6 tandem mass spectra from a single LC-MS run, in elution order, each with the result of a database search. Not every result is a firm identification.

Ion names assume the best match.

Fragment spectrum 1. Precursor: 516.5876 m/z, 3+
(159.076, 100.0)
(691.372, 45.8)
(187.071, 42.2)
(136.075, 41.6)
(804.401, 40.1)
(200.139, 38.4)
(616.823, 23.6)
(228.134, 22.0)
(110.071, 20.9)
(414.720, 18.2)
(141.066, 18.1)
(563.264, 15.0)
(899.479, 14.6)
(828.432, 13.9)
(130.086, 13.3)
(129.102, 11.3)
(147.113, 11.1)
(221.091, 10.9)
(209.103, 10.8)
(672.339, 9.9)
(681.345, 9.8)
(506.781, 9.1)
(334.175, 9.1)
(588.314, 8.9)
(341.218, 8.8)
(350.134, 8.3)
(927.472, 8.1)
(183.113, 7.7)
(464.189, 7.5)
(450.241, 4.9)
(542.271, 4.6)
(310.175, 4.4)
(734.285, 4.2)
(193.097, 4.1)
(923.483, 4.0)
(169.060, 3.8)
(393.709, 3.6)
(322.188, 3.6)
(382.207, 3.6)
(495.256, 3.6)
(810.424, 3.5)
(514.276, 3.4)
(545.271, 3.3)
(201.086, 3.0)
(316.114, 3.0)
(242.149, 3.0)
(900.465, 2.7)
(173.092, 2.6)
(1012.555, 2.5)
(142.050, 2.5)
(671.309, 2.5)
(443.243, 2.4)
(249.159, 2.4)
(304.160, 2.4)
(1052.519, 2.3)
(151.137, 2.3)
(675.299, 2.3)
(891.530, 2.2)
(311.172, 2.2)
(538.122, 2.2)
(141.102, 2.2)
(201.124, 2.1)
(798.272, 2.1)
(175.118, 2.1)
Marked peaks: 147.11: y1; 310.18: y2; 495.26: y4; 691.37: y6; 828.43: y7; 414.72: y7^2; 899.48: y8; 450.24: y8^2; 1012.56: y9; 506.78: y9^2; 588.31: y10^2; 616.82: y11^2; 681.35: y12^2; 187.07: b2; 316.11: b3; 129.10: y1-H2O; 130.09: y1-NH3; 672.34: y12-H2O^2; 169.06: b2-H2O; 159.08: a2; 173.09: int(AE-CO); 193.10: int(GY-CO); 201.09: int(AE); 209.10: int(AH); 221.09: int(GY); 311.17: int(PVN); 322.19: int(LAH); 334.18: int(GYL); 350.13: int(EGY); 382.21: int(PVNA); 545.27: int(PVNAY); 110.07: imm H; 136.08: imm Y
Match: DAEGYLAHPVNAYK (secure, 99%)
Bonds covered: 10 of 13
Species: Homo sapiens

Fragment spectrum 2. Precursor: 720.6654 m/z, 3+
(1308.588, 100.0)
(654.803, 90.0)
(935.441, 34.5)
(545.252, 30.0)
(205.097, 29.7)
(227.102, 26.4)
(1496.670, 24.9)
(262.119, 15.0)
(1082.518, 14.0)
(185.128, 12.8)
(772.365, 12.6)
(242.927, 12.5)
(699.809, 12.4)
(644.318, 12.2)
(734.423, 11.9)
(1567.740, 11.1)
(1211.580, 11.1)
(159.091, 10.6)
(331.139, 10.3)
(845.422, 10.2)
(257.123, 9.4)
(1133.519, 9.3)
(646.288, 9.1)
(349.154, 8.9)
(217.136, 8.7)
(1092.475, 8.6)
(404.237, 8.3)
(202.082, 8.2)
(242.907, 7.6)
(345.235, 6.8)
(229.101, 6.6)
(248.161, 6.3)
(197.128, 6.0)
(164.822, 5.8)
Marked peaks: 248.16: y2; 545.25: y4; 644.32: y5; 772.37: y6; 935.44: y7; 1082.52: y8; 1308.59: y10; 654.80: y10^2; 1496.67: y12; 1567.74: y13; 205.10: b2; 262.12: b3; 349.15: b4; 646.29: y10-NH3^2; 331.14: b4-H2O; 185.13: int(LA); 202.08: int(GGS); 227.10: int(PE)
Match: FGGSMLASTPEFYQVC[Carbamidomethyl]HTK (secure, 99%)
Bonds covered: 12 of 18
Species: Homo sapiens

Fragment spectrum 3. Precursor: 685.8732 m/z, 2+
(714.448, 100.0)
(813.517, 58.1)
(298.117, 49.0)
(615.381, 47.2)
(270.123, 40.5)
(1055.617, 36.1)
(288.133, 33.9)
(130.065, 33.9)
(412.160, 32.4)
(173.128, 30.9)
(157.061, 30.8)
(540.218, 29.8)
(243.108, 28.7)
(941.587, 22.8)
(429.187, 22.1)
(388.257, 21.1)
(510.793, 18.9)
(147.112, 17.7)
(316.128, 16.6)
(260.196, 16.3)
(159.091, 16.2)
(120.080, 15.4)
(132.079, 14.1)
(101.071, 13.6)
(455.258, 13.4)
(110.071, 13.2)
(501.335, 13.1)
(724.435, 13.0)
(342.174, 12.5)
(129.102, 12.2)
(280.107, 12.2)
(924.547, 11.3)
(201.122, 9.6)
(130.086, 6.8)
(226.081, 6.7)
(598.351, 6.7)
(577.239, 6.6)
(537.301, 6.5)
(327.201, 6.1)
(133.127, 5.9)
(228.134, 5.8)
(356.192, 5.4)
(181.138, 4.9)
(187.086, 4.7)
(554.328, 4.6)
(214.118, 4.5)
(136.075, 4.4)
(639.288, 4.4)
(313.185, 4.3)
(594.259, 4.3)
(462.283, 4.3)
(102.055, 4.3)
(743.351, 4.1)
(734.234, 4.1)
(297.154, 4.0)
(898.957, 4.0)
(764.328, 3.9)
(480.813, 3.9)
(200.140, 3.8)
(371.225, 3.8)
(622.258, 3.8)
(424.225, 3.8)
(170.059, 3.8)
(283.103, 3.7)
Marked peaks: 147.11: y1; 260.20: y2; 388.26: y3; 501.34: y4; 615.38: y5; 714.45: y6; 813.52: y7; 1055.62: y9; 316.13: b2; 129.10: y1-H2O; 130.09: y1-NH3; 371.23: y3-NH3; 598.35: y5-NH3; 924.55: y8-NH3; 298.12: b2-H2O; 412.16: b3-H2O; 540.22: b4-H2O; 639.29: b5-H2O; 102.06: a1; 288.13: a2; 200.14: int(QV-CO); 214.12: int(VN); 228.13: int(QV); 243.11: int(NQ); 313.19: int(VVN); 327.20: int(QVV); 342.17: int(NQV); 356.19: int(NLQ); 429.19: int(WNQ); 455.26: int(VNLQ); 101.07: imm Q; 159.09: imm W
Match: EWNQVVNLQIK (secure, 99%)
Bonds covered: 8 of 10
Species: Homo sapiens

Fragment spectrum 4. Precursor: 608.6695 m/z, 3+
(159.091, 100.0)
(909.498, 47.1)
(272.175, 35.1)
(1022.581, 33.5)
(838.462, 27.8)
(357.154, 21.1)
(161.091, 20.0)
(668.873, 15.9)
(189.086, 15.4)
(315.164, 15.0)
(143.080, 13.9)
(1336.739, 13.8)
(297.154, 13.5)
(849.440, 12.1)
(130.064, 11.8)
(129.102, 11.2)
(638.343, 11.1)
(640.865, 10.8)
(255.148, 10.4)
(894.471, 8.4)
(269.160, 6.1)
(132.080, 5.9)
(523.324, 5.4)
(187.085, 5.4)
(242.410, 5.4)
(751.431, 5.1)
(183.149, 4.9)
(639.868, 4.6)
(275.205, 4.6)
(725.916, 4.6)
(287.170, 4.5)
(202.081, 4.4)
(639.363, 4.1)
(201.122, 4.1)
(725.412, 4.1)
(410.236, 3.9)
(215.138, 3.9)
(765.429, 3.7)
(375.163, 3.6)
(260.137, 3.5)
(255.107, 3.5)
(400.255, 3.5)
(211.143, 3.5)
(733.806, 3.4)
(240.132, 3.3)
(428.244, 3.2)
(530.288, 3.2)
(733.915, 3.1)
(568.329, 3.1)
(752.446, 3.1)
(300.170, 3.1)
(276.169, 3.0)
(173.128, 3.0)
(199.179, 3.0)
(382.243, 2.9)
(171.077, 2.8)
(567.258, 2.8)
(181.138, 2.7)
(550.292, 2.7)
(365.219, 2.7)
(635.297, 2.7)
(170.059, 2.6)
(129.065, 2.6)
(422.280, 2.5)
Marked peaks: 275.21: y2; 422.28: y3; 523.32: y4; 638.34: y5; 751.43: y6; 838.46: y7; 909.50: y8; 1022.58: y9; 568.33: y10^2; 1336.74: y13; 668.87: y13^2; 725.41: y14^2; 189.09: b2; 375.16: b3; 129.10: y1-H2O; 171.08: b2-H2O; 357.15: b3-H2O; 161.09: a2; 173.13: int(SI-CO); 201.12: int(SI); 202.08: int(GGS); 272.18: int(WI-CO); 276.17: int(FK); 300.17: int(WI); 315.16: int(IGGS); 159.09: imm W; 725.92: y14^2 13C
Match: STWIGGSILASLDTFKK (secure, 99%)
Bonds covered: 12 of 16

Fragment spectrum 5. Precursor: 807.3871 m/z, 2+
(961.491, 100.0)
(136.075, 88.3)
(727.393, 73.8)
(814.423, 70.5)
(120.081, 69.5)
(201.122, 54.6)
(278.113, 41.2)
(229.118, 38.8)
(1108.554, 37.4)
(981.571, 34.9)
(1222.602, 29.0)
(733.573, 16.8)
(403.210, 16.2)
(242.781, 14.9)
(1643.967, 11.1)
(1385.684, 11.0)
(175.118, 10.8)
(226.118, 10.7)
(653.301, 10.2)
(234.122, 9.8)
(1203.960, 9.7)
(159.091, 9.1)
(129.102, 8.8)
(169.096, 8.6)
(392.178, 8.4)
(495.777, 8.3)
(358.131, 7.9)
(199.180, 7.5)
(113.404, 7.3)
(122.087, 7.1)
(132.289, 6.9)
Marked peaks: 175.12: y1; 403.21: y3; 727.39: y6; 814.42: y7; 961.49: y8; 1108.55: y9; 1222.60: y10; 1385.68: y11; 229.12: b2; 392.18: b3; 653.30: b5; 201.12: a2; 278.11: int(YN); 120.08: imm F; 136.08: imm Y
Match: DIYNFFSPLNPMR (probable, 90%)
Bonds covered: 8 of 12
Species: Homo sapiens

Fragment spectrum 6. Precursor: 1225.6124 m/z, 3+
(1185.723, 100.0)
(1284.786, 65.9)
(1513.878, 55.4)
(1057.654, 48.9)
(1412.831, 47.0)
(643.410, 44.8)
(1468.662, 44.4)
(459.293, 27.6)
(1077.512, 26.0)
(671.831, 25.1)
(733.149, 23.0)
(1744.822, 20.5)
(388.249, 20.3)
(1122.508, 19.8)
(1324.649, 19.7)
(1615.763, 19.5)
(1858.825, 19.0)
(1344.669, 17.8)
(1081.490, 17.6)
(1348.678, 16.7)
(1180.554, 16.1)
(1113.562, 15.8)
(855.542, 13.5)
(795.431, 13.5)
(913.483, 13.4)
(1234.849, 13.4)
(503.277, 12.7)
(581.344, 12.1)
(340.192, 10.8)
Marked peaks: 388.25: y4; 459.29: y5; 643.41: y7; 1057.65: y11; 1185.72: y12; 1284.79: y13; 1412.83: y14; 1513.88: y15; 1468.66: b13; 1615.76: b14; 1744.82: b15; 1081.49: b19^2
Match: GMKPHDIFEANDLFEN[Deamidated]GNMTQVQTTLVALAGLAK (favoured, 70%); or GMKPHDIFEANDLFENGN[Deamidated]MTQVQTTLVALAGLAK (outside chance, 10%)
These differ only in where the modification sits.

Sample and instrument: Derived from Homo sapiens. The sample: strain: HCA2-hTert; material: primary fibroblasts; genotype: wild type; treatment: heavy SILAC labeling (13C6 Arg, 13C6 Lys); time: 4 days of labeling; medium: SILAC MEM with 15% dialyzed FBS; setting: confluent quiescent culture; fraction: 8. How were the ions fragmented? By HCD.